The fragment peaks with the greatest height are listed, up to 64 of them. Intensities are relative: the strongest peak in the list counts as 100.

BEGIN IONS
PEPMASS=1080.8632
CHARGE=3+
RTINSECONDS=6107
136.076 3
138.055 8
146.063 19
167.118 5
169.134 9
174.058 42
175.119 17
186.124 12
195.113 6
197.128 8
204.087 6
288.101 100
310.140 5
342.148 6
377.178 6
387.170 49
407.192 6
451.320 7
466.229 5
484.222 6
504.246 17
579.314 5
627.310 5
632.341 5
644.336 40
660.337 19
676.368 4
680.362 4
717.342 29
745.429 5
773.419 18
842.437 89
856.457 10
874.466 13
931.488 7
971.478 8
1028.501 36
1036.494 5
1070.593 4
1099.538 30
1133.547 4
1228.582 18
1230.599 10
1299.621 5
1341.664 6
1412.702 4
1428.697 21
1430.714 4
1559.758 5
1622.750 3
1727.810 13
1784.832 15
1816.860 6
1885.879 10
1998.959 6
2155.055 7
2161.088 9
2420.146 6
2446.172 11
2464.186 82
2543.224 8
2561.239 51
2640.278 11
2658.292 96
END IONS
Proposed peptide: (+42.01)-MNVPVPPPPDGVLTGPSDSLEAGEPTPGLSDR
Confidence: high
PTMs: acetylation on the N-terminus
Calculated mass: 3239.5656 Da
Precursor mass error: +0.7 ppm
Explained intensity: 80%
Bond coverage: 22 of 31
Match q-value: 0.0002
From protein: Biogenesis of lysosome-related organelles complex 1 subunit 6 (Bloc1s6, Q4V8A6)
Precursor neutral mass: 3239.568 Da
Order not shown by the fragments: P8-D10, G11-V12, P16-D18, P25-T26, P27-L29, S30-D31
Fragment assignments: a1 at 146.063; int PP-28 at 167.118; int VP-28 at 169.134; b1 at 174.058; y1 at 175.119; int PP at 195.113; int VP at 197.128; b2 at 288.101; int PPD at 310.140; y3 at 377.178; b3 at 387.170; int PPPD at 407.192; int PPDGV at 466.229; b4 at 484.222; int PPPPD at 504.246; int PPDGVL at 579.314; y6-17 at 627.310; y6 at 644.336; y8 at 842.437; y9 at 971.478; y10 at 1028.501; y11 at 1099.538; y12 at 1228.582; y13 at 1341.664; y14 at 1428.697; y17 at 1727.810; y18 at 1784.832; y19 at 1885.879; y20 at 1998.959; y22 at 2155.055; y25-18 at 2446.172; y25 at 2464.186; y26-18 at 2543.224; y26 at 2561.239; y27-18 at 2640.278; y27 at 2658.292

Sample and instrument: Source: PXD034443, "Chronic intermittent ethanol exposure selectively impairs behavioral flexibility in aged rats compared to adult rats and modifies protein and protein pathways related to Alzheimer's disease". The biological source of the sample is Rattus norvegicus. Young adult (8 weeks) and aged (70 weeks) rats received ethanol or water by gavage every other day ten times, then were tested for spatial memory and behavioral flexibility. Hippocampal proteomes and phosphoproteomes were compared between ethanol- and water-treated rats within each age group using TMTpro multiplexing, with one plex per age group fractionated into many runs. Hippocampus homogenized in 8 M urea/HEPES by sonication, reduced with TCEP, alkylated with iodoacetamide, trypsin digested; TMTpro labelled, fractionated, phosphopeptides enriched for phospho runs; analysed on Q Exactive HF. Recorded for this sample: material: hippocampus; time: young adult (8 weeks old at start); tmt mix: ethanol gavage and water gavage rats; fraction: 10. Cleavage enzyme: trypsin. Data were collected on Q Exactive HF.